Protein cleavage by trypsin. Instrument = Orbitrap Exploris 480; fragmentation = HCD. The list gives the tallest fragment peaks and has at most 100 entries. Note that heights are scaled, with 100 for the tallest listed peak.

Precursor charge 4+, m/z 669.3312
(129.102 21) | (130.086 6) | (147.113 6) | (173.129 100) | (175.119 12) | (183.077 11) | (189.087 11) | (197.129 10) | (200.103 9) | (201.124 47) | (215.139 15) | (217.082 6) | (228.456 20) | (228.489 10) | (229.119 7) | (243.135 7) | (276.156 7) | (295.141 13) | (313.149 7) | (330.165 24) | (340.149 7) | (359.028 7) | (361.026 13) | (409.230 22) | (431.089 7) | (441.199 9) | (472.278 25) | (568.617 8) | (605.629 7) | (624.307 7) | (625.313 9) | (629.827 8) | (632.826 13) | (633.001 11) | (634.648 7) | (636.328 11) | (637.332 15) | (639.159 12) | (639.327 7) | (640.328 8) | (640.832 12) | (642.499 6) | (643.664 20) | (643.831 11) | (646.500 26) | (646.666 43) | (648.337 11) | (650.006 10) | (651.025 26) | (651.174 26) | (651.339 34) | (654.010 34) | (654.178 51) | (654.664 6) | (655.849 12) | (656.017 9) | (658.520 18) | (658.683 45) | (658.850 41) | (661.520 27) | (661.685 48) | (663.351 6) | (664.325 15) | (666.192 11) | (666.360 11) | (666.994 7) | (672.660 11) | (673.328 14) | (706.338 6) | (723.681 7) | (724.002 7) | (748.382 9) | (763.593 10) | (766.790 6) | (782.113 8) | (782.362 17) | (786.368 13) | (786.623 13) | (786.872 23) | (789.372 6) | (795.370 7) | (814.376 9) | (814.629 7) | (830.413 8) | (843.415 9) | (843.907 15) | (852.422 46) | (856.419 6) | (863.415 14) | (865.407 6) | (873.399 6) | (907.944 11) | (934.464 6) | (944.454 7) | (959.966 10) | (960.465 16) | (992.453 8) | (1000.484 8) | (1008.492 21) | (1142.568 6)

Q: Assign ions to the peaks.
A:
y(1) +K 147.113
y(2) +E 276.156
y(4) +PV 472.278
y(8) 934.464
y(10) +HA 1142.568
y(15)(2+) 852.422
y(15)(3+) 568.617
y(17)(2+) +SQ 959.966
y(18)(2+) +P 1008.492
y(18)(3+) 672.660
y(19)(3+) +T 706.338
b(2) +SL 201.124
b(3) +E 330.165
b(8) 843.415
y(1)-H2O 129.102
y(1)-NH3 130.086
y(15)-NH3(2+) 843.907
y(16)-NH3(2+) 907.944
a(2) 173.129
internal-PSQ-H2O 295.141
internal-PSQ 313.149
y(17)(2+) 13C 960.465

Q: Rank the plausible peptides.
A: SLELDTPSQPVNNHHAHSHTPVEK - 0.99

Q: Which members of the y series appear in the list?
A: y1, y2, y4, y8, y10, y15, y17, y18 and y19.